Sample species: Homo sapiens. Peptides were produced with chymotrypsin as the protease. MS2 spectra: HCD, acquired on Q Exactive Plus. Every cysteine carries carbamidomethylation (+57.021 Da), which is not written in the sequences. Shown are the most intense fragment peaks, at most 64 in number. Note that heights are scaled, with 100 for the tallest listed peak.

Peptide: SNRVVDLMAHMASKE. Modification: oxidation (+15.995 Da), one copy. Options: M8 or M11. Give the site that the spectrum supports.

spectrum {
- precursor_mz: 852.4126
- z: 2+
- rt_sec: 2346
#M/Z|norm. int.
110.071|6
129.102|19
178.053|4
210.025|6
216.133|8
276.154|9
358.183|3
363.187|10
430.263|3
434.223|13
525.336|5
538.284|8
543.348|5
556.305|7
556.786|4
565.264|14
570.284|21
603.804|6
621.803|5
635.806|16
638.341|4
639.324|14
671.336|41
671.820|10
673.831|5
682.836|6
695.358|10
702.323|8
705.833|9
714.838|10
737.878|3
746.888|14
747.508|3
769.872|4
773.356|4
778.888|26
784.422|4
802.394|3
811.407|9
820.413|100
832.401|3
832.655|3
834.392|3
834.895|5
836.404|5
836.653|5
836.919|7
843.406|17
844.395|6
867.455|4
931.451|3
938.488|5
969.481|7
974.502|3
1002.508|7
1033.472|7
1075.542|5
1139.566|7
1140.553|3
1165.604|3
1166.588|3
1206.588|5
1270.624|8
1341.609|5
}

Compatible with y5 at 565.264, b10²⁺ at 570.284 and y6 at 702.323: M8. Not compatible: M11. Site assignment: M8 (SNRVVDLM[Oxidation]AHMASKE).

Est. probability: 99%
Explained peaks:
mz,ion
110.07,immonium H
216.13,int SK
276.15,y2
358.18,b3
363.19,y3
434.22,y4
565.26,y5
570.28,b10²⁺
635.81,b11²⁺
671.34,b6
673.83,y12²⁺
702.32,y6
705.83,b13-H2O²⁺
714.84,b13²⁺
769.87,b14-H2O²⁺
773.36,y7
778.89,b14²⁺
784.42,b7
820.41,p-CH4SO²⁺
843.41,p-H2O²⁺
931.45,b8
969.48,y9-CH4SO
974.50,a9
1002.51,b9
1033.47,y9
1139.57,b10
1270.62,b11